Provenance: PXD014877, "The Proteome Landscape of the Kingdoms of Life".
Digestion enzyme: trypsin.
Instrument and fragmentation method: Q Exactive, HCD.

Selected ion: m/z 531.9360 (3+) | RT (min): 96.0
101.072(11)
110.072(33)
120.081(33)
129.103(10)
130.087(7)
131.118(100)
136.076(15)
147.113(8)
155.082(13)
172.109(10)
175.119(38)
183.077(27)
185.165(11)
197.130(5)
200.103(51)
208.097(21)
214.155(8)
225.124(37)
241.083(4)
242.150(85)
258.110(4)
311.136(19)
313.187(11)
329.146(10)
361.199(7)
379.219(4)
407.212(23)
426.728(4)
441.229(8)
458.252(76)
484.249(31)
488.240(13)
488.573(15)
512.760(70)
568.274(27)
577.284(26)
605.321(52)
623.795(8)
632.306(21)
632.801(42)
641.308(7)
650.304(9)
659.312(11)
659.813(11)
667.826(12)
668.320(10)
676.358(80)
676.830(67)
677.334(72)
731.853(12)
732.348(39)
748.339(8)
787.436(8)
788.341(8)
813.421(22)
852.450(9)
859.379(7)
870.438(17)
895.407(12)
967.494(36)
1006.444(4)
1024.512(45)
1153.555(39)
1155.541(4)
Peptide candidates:
1. LQAQEGPGHAFPWR - 0.99
Modified residues: none; Chemical formula: C73H104N22O19; Protein match: FA complementation group E (FANCE, A0A8V1A4I7); Position in protein: 61-74; Organism: Gallus gallus; Neutral mass: 1592.786 Da
Peak identities: imm(Q) (101.072), imm(H) (110.072), imm(F) (120.081), int(GP) (155.082), int(QA-CO) (172.109), y1 (175.119), int(QA) (200.103), a2 (214.155), b2-NH3 (225.124), b2 (242.150), int(QE) (258.110), int(AQE-H2O) (311.136), b3 (313.187), int(AQE) (329.146), y2 (361.199), y6^2+ (407.212), y3-NH3 (441.229), y3 (458.252), y8^2+ (484.249), y9^2+ (512.760), y10-H2O^2+ (568.274), y10^2+ (577.284), y4 (605.321), y11-H2O^2+ (632.306), y11-NH3^2+ (632.801), y11^2+ (641.308), y12-H2O^2+ (667.826), y12-NH3^2+ (668.320), y5 (676.358), y12^2+ (676.830), y12^2+ 13C (677.334), y13-H2O^2+ (731.853), y13-NH3^2+ (732.348), y6 (813.421), y7 (870.438), y8 (967.494), y9 (1024.512), y10 (1153.555)